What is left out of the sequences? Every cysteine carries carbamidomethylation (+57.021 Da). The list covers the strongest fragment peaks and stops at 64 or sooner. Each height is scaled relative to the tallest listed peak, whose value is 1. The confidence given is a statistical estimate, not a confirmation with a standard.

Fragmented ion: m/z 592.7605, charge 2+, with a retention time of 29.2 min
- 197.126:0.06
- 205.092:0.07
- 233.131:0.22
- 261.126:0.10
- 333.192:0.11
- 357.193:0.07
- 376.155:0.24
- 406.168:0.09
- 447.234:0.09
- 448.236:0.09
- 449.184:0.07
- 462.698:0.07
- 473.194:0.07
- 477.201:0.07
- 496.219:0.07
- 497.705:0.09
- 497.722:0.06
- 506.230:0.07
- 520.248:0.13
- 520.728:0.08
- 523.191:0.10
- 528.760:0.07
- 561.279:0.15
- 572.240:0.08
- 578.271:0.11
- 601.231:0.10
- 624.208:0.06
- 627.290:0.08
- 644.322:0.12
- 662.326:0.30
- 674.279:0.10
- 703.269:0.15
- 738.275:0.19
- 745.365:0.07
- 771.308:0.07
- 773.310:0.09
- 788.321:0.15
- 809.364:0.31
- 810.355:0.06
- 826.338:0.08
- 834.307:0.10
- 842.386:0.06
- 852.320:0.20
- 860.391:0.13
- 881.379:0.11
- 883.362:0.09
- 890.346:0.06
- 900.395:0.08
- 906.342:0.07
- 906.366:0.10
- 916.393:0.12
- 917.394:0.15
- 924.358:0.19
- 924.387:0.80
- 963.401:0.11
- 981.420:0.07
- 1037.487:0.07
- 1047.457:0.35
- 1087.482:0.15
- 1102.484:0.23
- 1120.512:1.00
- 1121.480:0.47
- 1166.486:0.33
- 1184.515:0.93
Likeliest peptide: M[Oxidation]LDM[Oxidation]TNNKW
Probability: 99%
Alternatives: -
Mods: oxidation on M1 and oxidation on M4
Chemical formula: C49H77N13O17S2
Explained intensity: 47%
Bond coverage: 7 of 8
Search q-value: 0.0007
Matched peaks: 233.131 (a2); 261.126 (b2); 333.192 (y2); 376.155 (b3); 447.234 (y3); 462.698 (y7(2+)); 477.201 (internal-LDM[Oxidation]T); 523.191 (b4); 561.279 (y4); 644.322 (y5-H2O); 662.326 (y5); 674.279 (b6-CH4SO); 738.275 (b6); 745.365 (y6-CH4SO); 788.321 (b7-CH4SO); 809.364 (y6); 834.307 (b7-H2O); 852.320 (b7); 860.391 (y7-CH4SO); 906.366 (y7-H2O); 924.387 (y7); 963.401 (b8-NH3); 1037.487 (y8); 1184.515 (precursor)

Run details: Organism: Arabidopsis thaliana. Recombinant proteins run on SDS-PAGE, Coomassie-stained bands excised and digested with trypsin or chymotrypsin; nano-LC C18 reversed-phase separation with data-dependent MS/MS on a timsTOF Pro (PASEF) or Orbitrap Fusion (HCD, ion trap MS2). Proteins were subjected to digestion with chymotrypsin.